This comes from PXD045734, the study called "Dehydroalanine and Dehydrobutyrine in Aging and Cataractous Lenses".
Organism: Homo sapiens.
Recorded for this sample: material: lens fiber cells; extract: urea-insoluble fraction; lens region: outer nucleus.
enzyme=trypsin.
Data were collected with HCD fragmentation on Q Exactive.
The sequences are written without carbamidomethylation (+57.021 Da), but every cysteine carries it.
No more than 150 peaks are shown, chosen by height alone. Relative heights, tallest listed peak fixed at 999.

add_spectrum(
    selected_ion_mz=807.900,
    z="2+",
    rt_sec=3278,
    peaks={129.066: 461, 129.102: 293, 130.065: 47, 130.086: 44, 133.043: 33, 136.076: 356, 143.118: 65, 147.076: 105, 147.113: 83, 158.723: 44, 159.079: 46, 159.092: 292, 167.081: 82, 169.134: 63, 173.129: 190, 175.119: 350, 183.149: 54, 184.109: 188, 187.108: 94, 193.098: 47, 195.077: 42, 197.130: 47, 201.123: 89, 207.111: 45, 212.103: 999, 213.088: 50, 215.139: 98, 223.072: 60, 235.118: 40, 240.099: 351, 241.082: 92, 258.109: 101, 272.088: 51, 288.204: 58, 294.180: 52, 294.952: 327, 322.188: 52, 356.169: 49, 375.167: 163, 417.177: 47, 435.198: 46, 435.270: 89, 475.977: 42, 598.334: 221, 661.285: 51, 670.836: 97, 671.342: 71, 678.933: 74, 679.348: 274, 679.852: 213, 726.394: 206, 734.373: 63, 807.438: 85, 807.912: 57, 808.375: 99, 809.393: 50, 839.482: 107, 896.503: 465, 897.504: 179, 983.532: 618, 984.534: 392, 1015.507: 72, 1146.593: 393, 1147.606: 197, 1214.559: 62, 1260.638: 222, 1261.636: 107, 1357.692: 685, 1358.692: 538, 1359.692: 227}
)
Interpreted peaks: 175.119: y1+ +R, 288.204: y2+ +L, 435.270: y3+ +F, 598.334: y4+ +Y, 726.394: y5+ +Q, 839.482: y6+ +L, 896.503: y7+ +G, 983.532: y8+ +S, 1146.593: y9+ +Y, 1260.638: y10+ +N, 1357.692: y11+ +P, 679.348: y11++, 258.109: b2+ +EQ, 670.836: y11-NH3++, 734.373: y12-H2O++, 240.099: b2-H2O+, 241.082: b2-NH3+, 184.109: int. PN-CO, 212.103: int. PN, 375.167: int. PNY, 136.076: Y immonium, 671.342: y11-NH3++ 13C, 679.852: y11++ 13C, 897.504: y7+ 13C, 984.534: y8+ 13C, 1147.606: y9+ 13C, 1261.636: y10+ 13C, 1358.692: y11+ 13C, 1359.692: y11+ 13C2
Possible sequences:
  EQPNYSGLQYFLR (99%)
Intensity explained: 68%
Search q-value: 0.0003
Protein: Gamma-crystallin D (CRYGD, P07320)
Species: Homo sapiens